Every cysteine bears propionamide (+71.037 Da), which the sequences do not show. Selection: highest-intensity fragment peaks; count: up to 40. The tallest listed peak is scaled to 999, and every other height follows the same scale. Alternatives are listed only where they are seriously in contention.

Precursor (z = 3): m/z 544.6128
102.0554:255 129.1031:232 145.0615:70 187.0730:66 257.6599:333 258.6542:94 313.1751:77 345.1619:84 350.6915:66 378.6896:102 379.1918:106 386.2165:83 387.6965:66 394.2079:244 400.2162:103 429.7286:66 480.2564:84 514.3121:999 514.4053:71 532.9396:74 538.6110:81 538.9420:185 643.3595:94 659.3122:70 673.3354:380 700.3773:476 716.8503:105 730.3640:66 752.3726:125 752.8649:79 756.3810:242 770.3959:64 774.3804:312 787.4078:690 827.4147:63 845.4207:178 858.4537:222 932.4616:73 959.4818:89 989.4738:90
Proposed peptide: KACGIETASGEPNRK - confident
Mods: only the fixed ones
Formula: C66H114N22O24S
Matched intensity: 89%
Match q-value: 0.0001
Stretches of unproven order: C3-E6, P12-K15
Fragment matches: y(4)+ at 514.3121; y(4)++ at 257.6599; y(5)+ at 643.3595; y(6)+ at 700.3773; y(6)++ at 350.6915; y(7)+ at 787.4078; y(7)++ at 394.2079; y(8)+ at 858.4537; y(8)++ at 429.7286; y(9)+ at 959.4818; y(9)++ at 480.2564; y(13)++ at 716.8503; y(14)++ at 752.3726; b(6)+ at 673.3354; b(7)+ at 774.3804; b(7)++ at 387.6965; b(8)+ at 845.4207; b(9)+ at 932.4616; b(10)+ at 989.4738; y(1)-H2O+ at 129.1031; y(5)-H2O++ at 313.1751; y(7)-NH3+ at 770.3959; b(7)-H2O+ at 756.3810; b(7)-H2O++ at 378.6896; b(8)-H2O+ at 827.4147; precursor-H2O+++ at 538.6110; precursor-NH3+++ at 538.9420; SG internal at 145.0615; GE internal at 187.0730; CGI internal at 345.1619; immonium E at 102.0554

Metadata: The analysed material came from Desulfofundulus sp. TPOSR. Sample conditions: strain: TPOSR (DSM 110707); genome: GCF_011393055.1; material: cells; treatment: lactate (20 mM) as electron donor; time: mid-exponential phase. Peptides were generated by digestion with trypsin. Instrument used: Orbitrap Exploris 480. Fragmentation used: HCD.